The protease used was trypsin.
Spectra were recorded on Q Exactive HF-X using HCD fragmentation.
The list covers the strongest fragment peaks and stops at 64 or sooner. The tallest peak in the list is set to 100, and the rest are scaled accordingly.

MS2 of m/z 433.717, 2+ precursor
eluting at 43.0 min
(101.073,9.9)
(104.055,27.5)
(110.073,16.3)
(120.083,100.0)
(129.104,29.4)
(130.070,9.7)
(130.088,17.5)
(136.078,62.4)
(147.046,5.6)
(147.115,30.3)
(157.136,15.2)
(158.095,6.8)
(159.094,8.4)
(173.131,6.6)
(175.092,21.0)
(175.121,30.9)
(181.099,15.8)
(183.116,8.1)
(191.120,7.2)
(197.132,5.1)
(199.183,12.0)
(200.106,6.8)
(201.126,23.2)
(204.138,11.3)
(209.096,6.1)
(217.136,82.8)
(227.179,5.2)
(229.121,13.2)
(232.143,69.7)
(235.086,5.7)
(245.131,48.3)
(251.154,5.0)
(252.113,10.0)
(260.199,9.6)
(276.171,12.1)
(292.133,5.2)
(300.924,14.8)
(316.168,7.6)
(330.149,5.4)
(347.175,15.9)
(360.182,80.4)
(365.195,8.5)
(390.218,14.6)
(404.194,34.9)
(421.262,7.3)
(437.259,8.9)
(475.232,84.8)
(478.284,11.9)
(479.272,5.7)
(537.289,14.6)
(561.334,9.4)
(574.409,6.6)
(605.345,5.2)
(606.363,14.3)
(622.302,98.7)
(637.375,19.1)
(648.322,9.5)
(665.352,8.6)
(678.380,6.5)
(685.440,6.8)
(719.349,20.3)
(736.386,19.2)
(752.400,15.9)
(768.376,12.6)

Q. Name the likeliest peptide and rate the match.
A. FPFAGN[Deamidated]GR, 99%

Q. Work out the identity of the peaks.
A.
imm. F: 120.083
y1-NH3: 158.095
y1: 175.121
a2: 217.136
y2: 232.143
b2: 245.131
int. PFA: 316.168
y3-NH3: 330.149
y3: 347.175
y7++: 360.182
y4: 404.194
y5: 475.232
y6: 622.302
y7: 719.349

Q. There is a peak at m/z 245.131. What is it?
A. The signal at m/z 245.131 is annotated b2: the first 2 residues (FP), charge 1+.

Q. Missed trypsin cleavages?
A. No missed sites.

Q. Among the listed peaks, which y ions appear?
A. y1, y2, y3, y4, y5, y6 and y7.

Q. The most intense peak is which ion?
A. The peak at m/z 120.083 is the ion imm. F, which here means the immonium ion of phenylalanine.